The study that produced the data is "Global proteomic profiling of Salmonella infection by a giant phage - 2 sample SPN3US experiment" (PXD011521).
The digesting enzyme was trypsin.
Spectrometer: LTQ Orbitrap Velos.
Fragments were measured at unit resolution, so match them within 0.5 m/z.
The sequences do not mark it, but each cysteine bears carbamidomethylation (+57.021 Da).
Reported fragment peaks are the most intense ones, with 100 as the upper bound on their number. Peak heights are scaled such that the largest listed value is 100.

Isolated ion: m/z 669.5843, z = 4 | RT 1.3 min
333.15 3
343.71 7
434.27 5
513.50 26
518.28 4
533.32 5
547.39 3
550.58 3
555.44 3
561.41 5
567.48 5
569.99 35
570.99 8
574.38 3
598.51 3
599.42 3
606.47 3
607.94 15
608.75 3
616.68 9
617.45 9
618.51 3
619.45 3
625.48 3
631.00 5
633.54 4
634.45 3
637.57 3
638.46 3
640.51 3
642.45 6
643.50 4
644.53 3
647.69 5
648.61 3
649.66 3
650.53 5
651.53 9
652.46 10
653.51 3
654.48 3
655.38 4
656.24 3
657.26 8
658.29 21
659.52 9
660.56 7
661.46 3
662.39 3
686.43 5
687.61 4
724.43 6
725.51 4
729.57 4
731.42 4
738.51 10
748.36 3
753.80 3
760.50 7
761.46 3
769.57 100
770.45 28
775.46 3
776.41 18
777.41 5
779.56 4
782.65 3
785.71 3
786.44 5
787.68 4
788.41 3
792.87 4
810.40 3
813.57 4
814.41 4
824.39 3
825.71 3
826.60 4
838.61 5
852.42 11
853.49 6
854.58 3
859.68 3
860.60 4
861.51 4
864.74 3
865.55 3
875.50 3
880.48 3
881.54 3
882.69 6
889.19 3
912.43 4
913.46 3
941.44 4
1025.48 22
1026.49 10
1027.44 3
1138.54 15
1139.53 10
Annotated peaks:
m/z 724.43: y6
m/z 852.42: y7
m/z 769.57: y14++
m/z 1025.48: b10
m/z 513.50: b10++
m/z 1138.54: b11
m/z 569.99: b11++
m/z 853.49: y7 M+1
m/z 1026.49: b10 M+1
m/z 1139.53: b11 M+1
Leading candidate: IVDAQGNDVLIPGTDM[+15.9949]PAQYFLPGK, probability 0.90
Elemental formula: C120H187N29O38S | Calculated monoisotopic mass: 2674.3313 Da | Matched intensity: 36% | Backbone bonds with an ion: 4 of 24 | Order taken from the database: I1-L10, P12-A18, Y20-K25